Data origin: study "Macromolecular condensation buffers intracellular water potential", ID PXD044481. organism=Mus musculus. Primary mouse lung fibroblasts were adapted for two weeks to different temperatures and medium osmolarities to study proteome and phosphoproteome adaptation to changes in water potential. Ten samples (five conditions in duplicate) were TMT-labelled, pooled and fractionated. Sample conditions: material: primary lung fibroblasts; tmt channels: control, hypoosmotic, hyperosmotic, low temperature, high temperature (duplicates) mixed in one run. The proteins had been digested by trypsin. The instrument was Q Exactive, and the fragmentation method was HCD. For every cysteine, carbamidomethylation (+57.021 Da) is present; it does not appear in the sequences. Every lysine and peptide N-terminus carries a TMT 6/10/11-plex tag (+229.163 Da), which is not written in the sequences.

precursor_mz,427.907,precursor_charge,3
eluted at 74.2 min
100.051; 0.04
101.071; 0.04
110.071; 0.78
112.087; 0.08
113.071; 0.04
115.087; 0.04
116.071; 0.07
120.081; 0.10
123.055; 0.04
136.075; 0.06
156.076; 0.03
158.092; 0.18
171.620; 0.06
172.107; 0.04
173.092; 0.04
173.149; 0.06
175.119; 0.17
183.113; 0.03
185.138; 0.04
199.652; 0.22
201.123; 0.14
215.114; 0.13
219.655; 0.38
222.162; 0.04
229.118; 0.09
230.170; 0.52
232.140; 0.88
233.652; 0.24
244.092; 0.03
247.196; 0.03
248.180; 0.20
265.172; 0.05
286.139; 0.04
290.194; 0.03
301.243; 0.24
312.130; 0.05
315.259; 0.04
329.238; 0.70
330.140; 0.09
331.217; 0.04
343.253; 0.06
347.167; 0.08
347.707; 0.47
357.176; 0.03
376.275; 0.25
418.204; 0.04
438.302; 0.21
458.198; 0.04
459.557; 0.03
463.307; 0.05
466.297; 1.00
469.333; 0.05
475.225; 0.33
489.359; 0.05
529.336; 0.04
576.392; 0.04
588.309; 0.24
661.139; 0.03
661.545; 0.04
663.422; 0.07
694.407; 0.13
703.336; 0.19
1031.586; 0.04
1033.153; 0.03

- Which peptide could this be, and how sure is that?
  VHIDIGADGR, secure, 99%

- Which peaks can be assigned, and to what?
  - y1 +R, 175.119
- y2 +G, 232.140
- y3 +D, 347.167
- y4 +A, 418.204
- y5 +G, 475.225
- y6 +I, 588.309
- y7 +D, 703.336
- b1 +V, 329.238
- b2 +H, 466.297
- b2++, 233.652
- b3++ +I, 290.194
- b4 +D, 694.407
- b4++, 347.707
- y1-NH3, 158.092
- y2-NH3, 215.114
- y3-NH3, 330.140
- y5-NH3, 458.198
- a1, 301.243
- a2, 438.302
- internal-ID-CO, 201.123
- internal-ID, 229.118
- internal-GAD, 244.092
- internal-DIG, 286.139
- internal-DIGA, 357.176
- imm H, 110.071
- imm R-NH3, 112.087
- cleaved tag, 230.170

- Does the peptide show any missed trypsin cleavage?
  None present.

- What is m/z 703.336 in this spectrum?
  m/z 703.336: y7, the last 7 residues (DIGADGR), charge 1+.